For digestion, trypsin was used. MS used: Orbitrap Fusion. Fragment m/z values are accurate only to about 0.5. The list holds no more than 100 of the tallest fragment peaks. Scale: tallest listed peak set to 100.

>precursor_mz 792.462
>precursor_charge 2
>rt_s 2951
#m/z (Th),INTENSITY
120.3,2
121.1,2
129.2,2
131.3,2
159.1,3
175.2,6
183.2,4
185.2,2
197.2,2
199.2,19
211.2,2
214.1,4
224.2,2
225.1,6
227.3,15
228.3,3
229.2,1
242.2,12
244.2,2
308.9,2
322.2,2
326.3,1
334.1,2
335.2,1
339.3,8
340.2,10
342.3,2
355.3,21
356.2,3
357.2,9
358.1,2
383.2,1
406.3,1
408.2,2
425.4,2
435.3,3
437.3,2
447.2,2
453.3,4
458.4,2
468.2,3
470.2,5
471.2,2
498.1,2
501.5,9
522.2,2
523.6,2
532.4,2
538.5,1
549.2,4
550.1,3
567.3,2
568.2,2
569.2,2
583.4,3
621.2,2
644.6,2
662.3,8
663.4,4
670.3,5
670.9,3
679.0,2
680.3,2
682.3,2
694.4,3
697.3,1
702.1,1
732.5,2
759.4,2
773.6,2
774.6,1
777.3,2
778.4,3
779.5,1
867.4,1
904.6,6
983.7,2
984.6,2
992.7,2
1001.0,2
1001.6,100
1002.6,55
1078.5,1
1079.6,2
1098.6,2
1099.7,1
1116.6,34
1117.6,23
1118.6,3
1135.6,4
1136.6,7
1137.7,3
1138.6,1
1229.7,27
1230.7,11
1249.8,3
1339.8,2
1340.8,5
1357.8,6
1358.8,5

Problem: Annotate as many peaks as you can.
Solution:
| m/z | ion |
|---|---|
| 175.2 | y1+ |
| 322.2 | y2+ |
| 435.3 | y3+ |
| 549.2 | y4+ |
| 1001.6 | y8+ |
| 501.5 | y8++ |
| 1116.6 | y9+ |
| 1229.7 | y10+ |
| 1357.8 | y11+ |
| 227.3 | b2+ |
| 355.3 | b3+ |
| 468.2 | b4+ |
| 583.4 | b5+ |
| 984.6 | y8-NH3+ |
| 1098.6 | y9-H2O+ |
| 1340.8 | y11-NH3+ |
| 199.2 | a2+ |
| 120.3 | F immonium |
| 356.2 | b3+ iso1 |
| 1002.6 | y8+ iso1 |
| 1117.6 | y9+ iso1 |
| 1230.7 | y10+ iso1 |
| 1358.8 | y11+ iso1 |

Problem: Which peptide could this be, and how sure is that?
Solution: ILQLDPLELNIFR (confidence 0.99)

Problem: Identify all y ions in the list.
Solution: y1, y2, y3, y4, y8, y9, y10 and y11.

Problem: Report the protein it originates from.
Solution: Acyl-CoA hydrolase 2 (ACH2, F4HU51), residues 135 to 147 (shared; other genes: 2).

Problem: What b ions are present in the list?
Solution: b2, b3, b4 and b5.

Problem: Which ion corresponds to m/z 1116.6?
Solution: The ion y9+ gives the peak at m/z 1116.6; it corresponds to the last 9 residues (DPLELNIFR), charge 1+.